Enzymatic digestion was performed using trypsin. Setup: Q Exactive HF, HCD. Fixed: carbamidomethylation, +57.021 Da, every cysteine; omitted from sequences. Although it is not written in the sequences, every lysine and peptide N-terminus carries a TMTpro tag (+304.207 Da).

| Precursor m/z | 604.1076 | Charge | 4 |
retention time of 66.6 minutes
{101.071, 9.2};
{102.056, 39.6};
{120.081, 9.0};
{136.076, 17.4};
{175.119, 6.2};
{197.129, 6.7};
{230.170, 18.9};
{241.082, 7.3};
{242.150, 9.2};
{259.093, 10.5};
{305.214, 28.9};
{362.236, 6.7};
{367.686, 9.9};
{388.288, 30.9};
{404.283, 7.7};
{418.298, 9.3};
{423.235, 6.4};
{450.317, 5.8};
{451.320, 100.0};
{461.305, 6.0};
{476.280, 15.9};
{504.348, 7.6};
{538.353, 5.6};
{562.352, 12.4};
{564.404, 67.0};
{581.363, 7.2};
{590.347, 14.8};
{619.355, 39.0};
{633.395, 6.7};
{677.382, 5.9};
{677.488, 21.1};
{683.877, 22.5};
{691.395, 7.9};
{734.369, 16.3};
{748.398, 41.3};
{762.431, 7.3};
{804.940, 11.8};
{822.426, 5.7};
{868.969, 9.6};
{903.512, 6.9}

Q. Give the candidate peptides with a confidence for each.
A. GNEEAKEELQLLK (99%)

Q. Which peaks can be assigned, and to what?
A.
101.071 imm. Q
102.056 imm. E
241.082 int EE-H2O
242.150 int LQ
259.093 int EE
305.214 tag ion
362.236 b1
451.320 y1
476.280 b2
504.348 int AK
562.352 int KE
564.404 y2
619.355 b6++
677.488 y3
683.877 b7++
691.395 int KEE
734.369 b4
748.398 b8++
762.431 int EEAK
804.940 b9++
868.969 b10++

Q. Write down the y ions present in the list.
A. y1, y2 and y3.

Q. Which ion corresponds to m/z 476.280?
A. Peak m/z 476.280 -> b2: the first 2 residues (GN), charge 1+.

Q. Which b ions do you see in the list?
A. b1, b2, b4, b6, b7, b8, b9 and b10.

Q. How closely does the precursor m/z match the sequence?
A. Error -1.4 ppm vs. calculated m/z 604.1084.